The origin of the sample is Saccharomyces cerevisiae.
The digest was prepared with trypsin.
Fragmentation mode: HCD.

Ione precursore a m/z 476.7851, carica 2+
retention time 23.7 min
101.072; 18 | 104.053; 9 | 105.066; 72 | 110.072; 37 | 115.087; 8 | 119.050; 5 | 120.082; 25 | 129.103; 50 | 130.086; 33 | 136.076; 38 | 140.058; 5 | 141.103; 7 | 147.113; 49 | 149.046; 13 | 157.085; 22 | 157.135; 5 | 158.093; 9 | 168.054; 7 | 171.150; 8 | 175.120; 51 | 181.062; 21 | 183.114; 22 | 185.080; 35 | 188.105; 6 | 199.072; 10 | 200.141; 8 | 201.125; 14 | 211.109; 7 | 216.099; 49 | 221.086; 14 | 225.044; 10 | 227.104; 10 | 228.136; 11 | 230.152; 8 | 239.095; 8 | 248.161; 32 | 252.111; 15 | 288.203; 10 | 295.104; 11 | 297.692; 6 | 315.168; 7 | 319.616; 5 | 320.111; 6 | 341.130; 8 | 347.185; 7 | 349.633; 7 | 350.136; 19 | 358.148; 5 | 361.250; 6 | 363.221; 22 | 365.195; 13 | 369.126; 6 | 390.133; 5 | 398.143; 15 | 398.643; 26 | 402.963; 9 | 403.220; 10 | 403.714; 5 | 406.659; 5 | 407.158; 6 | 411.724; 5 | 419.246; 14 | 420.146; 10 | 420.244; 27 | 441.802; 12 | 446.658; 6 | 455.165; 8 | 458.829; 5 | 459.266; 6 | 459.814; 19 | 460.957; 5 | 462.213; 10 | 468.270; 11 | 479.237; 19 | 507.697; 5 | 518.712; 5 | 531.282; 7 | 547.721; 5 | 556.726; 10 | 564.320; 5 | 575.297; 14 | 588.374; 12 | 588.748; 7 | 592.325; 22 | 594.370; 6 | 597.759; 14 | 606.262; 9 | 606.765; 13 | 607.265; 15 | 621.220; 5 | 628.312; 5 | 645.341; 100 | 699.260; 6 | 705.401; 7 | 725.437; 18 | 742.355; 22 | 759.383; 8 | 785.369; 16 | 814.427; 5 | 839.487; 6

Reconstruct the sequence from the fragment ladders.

The precursor's neutral mass is 951.556 Da, given m/z 476.7851 and charge 2+.

y ladder from the C-terminus, baseline water + proton = 19.018:
y1 147.113: +128.095 = K
y2 248.161: +101.048 = T
y3 361.250: +113.089 = L/I
y5 588.374: +227.124 = possibly A + R, or L/I + N, or Q + V
y6 725.437: +137.063 = H
y7 839.487: +114.050 = N
Mass difference, last y ion to MH+: 113.08 = L/I

b ladder from the N-terminus, baseline proton = 1.007:
b2 228.136: +227.129 = possibly A + R, or L/I + N, or Q + V
b3 365.195: +137.059 = H
b4 479.237: +114.042 = N
b5 592.325: +113.088 = L/I
b6 705.401: +113.076 = L/I
Gap from the last b ion to MH+ - H2O: 229.15 = possibly K + T

The peptide that matches is LNHNLITK, with a calculated mass of 951.550 Da. These steps cannot tell L from I.

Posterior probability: 99%
Peak annotations: {"110.072": "imm. H", "129.103": "y1-H2O", "130.086": "y1-NH3", "147.113": "y1", "200.141": "a2", "211.109": "b2-NH3", "228.136": "b2", "230.152": "y2-H2O", "248.161": "y2", "347.185": "b3-H2O", "361.250": "y3", "363.221": "y6²⁺", "365.195": "b3", "411.724": "y7-NH3²⁺", "420.244": "y7²⁺", "462.213": "b4-NH3", "468.270": "precursor-NH3²⁺", "479.237": "b4", "575.297": "b5-NH3", "588.374": "y5", "592.325": "b5", "705.401": "b6", "725.437": "y6", "839.487": "y7"}